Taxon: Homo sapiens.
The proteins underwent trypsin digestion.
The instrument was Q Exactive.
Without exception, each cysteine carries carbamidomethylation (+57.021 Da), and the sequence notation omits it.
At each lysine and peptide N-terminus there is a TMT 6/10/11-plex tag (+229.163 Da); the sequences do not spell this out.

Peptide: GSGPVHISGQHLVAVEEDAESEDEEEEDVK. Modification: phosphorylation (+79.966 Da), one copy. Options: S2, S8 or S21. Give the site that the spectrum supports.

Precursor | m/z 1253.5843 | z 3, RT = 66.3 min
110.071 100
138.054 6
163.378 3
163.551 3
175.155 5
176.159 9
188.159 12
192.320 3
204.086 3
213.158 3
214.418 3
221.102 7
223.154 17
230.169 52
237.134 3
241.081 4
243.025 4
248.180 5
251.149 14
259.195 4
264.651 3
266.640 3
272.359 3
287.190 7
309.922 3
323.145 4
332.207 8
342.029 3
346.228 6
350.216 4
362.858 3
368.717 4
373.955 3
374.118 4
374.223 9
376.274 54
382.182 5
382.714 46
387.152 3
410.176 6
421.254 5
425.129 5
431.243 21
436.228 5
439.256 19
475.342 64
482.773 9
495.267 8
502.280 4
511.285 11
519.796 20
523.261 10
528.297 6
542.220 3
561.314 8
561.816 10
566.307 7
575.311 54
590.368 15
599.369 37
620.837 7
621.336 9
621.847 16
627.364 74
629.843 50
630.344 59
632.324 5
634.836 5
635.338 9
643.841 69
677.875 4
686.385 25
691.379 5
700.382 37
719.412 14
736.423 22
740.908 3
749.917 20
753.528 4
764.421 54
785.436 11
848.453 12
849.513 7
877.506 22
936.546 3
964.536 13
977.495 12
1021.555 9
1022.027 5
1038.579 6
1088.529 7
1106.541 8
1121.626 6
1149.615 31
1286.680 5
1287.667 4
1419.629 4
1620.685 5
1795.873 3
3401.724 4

S21 accounts for b10++ at 575.311, b11++ at 643.841 and b12++ at 700.382, which S8 cannot do. Fits S21, not S2: b5 at 627.364, b11++ at 643.841 and b6 at 764.421. So it is S21: GSGPVHISGQHLVAVEEDAES[Phospho]EDEEEEDVK.

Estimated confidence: 99%
Peak identities:
110.071: H immonium
213.158: internal LV
223.154: internal HI-CO
230.169: intact tag
237.134: internal VH
251.149: internal HI
259.195: a1
287.190: b1
323.145: internal GQH
346.228: a2
350.216: internal VHI
374.118: internal EED
374.223: b2
376.274: y1
382.714: b6++
410.176: internal SGQH
421.254: internal HLVA
431.243: b3
436.228: internal GQHL
439.256: b7++
475.342: y2
482.773: b8++
502.280: b9-H2O++
511.285: b9++
528.297: b4
566.307: b10-H2O++
575.311: b10++
590.368: y3
599.369: a5
627.364: b5
634.836: b11-H2O++
643.841: b11++
691.379: b12-H2O++
700.382: b12++
719.412: y4
736.423: a6
740.908: b13-H2O++
749.917: b13++
764.421: b6
785.436: b14++
848.453: y5
849.513: a7
877.506: b7
936.546: a8
964.536: b8
977.495: y6
1021.555: b9
1088.529: y7-H2O
1106.541: y7
1121.626: a10
1149.615: b10
1286.680: b11
1419.629: y10-H3PO4